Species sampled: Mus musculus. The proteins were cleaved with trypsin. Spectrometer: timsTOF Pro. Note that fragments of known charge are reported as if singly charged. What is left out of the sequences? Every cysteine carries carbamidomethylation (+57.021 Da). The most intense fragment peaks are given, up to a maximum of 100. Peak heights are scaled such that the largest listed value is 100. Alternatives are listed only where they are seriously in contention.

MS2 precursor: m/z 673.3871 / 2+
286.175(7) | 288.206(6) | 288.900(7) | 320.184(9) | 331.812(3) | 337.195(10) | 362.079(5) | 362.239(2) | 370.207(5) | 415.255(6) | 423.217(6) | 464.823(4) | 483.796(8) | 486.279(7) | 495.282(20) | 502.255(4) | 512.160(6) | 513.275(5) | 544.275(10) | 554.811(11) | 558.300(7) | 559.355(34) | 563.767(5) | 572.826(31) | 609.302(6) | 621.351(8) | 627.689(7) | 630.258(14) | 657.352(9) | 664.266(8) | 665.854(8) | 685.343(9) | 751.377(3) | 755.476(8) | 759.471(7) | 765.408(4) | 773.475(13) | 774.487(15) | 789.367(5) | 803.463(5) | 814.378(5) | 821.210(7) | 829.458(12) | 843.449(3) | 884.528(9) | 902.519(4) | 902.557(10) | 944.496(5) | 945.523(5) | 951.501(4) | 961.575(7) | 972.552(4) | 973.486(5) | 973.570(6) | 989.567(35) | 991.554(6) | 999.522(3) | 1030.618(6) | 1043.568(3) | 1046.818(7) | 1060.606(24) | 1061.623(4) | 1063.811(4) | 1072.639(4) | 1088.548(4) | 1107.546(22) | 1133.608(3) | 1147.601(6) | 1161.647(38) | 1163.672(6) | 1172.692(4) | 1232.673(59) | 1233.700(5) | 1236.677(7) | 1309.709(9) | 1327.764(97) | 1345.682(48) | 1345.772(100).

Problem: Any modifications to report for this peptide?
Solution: Yes, the peptide is modified: hydroxyisobutyrylation on K7.

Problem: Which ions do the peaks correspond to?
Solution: y2 at 288.206; y5 at 559.355; y6 at 773.475; y7 at 902.519; y8 at 989.567; y8++ at 495.282; y9 at 1060.606; y10 at 1161.647; y11 at 1232.673; b3 at 286.175; y6-H2O at 755.476; y7-H2O at 884.528; y8-NH3 at 972.552; y8-H2O++ at 486.279; y9-NH3 at 1043.568; precursor at 1345.772

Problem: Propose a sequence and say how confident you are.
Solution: IATASEK[hydroxyisobutyryl]GTLIR, 0.90

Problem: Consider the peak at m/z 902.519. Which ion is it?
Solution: The ion y7 gives the peak at m/z 902.519; it corresponds to the last 7 residues (EKGTLIR), charge 1+.

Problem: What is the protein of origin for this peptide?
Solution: WD repeat domain phosphoinositide-interacting protein 3 (Wdr45b, Q9CR39), residues 200 to 211.